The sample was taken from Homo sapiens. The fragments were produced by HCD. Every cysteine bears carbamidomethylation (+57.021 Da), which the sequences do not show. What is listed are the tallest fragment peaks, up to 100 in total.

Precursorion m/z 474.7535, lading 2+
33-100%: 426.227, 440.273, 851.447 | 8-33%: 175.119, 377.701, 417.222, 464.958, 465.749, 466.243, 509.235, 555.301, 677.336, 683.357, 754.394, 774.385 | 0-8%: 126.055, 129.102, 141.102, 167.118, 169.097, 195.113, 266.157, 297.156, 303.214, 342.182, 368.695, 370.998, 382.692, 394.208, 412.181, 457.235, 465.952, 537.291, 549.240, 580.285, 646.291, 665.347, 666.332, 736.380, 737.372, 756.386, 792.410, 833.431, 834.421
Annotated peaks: y_1 +R (175.119); y_2 +K (303.214); y_3 +H (440.273); y_4 +D (555.301); y_5 +Q (683.357); y_5++ (342.182); y_6 +A (754.394); y_6++ (377.701); y_7 +P (851.447); y_7++ (426.227); b_2 +PP (195.113); b_4 +AQ (394.208); b_5 +D (509.235); b_6 +H (646.291); b_7 +K (774.385); y_4-H2O (537.291); y_5-H2O (665.347); y_5-NH3 (666.332); y_6-H2O (736.380); y_6-NH3 (737.372); y_6-H2O++ (368.695); y_7-H2O (833.431); y_7-NH3 (834.421); y_7-H2O++ (417.222); a_2 (167.118); parent-H2O++ (465.749); parent-NH3++ (466.243); internal-PA-CO (141.102); internal-PA (169.097); internal-PAQ (297.156); internal-PAQD (412.181); internal-PAQDH (549.240); internal-PAQDHK (677.336)
Suggested sequence: PPAQDHKR
ID confidence: 0.99
Calculated monoisotopic mass: 947.4937 Da
Bonds covered: 7 of 7
Taxon: Homo sapiens
Neutral mass: 947.492 Da